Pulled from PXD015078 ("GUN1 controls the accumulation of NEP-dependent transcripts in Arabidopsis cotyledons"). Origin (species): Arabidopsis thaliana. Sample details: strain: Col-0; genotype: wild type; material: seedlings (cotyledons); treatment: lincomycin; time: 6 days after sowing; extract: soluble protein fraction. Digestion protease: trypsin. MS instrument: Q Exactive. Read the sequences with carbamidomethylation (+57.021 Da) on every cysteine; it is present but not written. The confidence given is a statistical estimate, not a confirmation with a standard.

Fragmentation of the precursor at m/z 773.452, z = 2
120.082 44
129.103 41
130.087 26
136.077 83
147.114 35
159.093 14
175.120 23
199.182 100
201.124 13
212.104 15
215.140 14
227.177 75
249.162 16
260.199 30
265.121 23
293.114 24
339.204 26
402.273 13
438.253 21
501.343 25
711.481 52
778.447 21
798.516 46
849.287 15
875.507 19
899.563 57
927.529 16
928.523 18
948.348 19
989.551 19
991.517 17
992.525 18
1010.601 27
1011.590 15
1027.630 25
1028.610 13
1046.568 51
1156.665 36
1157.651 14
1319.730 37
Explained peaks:
- 147.114: y(1)+
- 260.199: y(2)+
- 501.343: y(4)+
- 711.481: y(6)+
- 798.516: y(7)+
- 899.563: y(8)+
- 1027.630: y(9)+
- 1156.665: y(10)+
- 1319.730: y(11)+
- 227.177: b(2)+
- 129.103: y(1)-H2O+
- 130.087: y(1)-NH3+
- 1010.601: y(9)-NH3+
- 199.182: a(2)+
- 265.121: int. YE-CO
- 293.114: int. YE
- 339.204: int. PIQ
- 136.077: immonium Y
Assignment: ILYEQTSPIQILK
Match confidence: 99%
Modified residues: none; Share of listed intensity explained: 64%; Observed mass: 1544.889 Da; Residues whose order the peaks leave open: P8-I9, Q10-I11